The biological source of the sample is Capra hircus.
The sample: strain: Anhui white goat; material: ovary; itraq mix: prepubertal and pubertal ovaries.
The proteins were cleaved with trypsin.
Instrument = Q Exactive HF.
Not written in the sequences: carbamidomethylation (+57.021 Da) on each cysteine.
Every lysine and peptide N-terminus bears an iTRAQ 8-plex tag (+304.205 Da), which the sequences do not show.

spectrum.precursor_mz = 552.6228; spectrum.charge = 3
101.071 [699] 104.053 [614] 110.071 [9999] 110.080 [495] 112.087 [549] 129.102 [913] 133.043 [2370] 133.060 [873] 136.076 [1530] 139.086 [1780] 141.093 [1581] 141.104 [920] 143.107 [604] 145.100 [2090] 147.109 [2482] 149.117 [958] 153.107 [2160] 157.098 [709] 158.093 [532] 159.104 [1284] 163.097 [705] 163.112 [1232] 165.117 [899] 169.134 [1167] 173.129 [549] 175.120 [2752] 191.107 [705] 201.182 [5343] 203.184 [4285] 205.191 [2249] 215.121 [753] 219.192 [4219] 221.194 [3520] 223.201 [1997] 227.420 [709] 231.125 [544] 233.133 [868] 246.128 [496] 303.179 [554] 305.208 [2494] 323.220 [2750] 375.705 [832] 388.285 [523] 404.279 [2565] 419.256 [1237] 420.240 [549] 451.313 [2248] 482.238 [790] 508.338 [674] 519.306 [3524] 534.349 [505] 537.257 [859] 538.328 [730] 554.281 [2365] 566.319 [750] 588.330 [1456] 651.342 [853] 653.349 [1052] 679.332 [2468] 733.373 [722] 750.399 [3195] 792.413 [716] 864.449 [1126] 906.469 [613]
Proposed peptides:
  VDCLNPVNHQR - 0.99
Modifications: only the fixed ones | Monoisotopic mass: 1654.8516 Da | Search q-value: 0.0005 | Protein: 1-phosphatidylinositol 3-phosphate 5-kinase (PIKFYVE, A0A452F6U8) | Position in protein: 1219-1229 | Species: Capra hircus | Observed mass: 1654.847 Da
Interpreted peaks: 175.120 (y1+), 303.179 (y2+), 554.281 (y4+), 653.349 (y5+), 750.399 (y6+), 375.705 (y6++), 864.449 (y7+), 404.279 (b1+), 519.306 (b2+), 679.332 (b3+), 792.413 (b4+), 906.469 (b5+), 158.093 (y1-NH3+), 537.257 (y4-NH3+), 733.373 (y6-NH3+), 651.342 (a3+), 101.071 (imm. Q), 110.071 (imm. H), 112.087 (imm. R-NH3), 133.043 (imm. C(cam))